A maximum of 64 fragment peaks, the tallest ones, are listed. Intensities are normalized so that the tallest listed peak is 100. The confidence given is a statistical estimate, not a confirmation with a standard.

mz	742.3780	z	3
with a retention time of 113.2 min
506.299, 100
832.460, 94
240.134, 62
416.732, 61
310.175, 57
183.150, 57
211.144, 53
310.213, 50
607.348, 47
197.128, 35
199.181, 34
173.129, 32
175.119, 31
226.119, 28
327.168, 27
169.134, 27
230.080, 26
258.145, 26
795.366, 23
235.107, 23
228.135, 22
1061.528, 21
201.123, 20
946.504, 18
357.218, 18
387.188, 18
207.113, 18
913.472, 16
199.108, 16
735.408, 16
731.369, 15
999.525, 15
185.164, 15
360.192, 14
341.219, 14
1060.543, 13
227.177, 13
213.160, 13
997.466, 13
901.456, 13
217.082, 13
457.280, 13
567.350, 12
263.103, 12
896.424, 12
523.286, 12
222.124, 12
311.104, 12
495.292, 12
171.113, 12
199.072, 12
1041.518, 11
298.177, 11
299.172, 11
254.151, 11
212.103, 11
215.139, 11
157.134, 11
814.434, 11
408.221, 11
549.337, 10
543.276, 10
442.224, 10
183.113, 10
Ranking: {"EKPIVFSESFDNPQTPVYK": "almost certain"}
Modifications: none
Share of listed intensity explained: 47%
Backbone bonds with an ion: 9 of 18
Protein match: Transmembrane cell adhesion receptor mua-3 (mua-3, P34576)
Location: 3064-3082
Neutral mass: 2224.112 Da
Peak assignments:
  310.18 y2
  506.30 y4
  607.35 y5
  735.41 y6
  832.46 y7
  416.73 y7++
  946.50 y8
  1061.53 y9
  258.15 b2
  567.35 b5
  408.22 y7-NH3++
  240.13 b2-H2O
  549.34 b5-H2O
  913.47 b8-NH3
  999.53 b9-H2O
  298.18 int TPV
  310.21 int PIV
  327.17 int PQT
  360.19 int PVY
  457.28 int PIVF
  523.29 int PQTPV

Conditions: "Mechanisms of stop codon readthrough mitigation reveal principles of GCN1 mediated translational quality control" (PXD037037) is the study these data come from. The study's record names Caenorhabditis elegans and Homo sapiens. Digestion was done with trypsin. Setup: Q Exactive HF, HCD.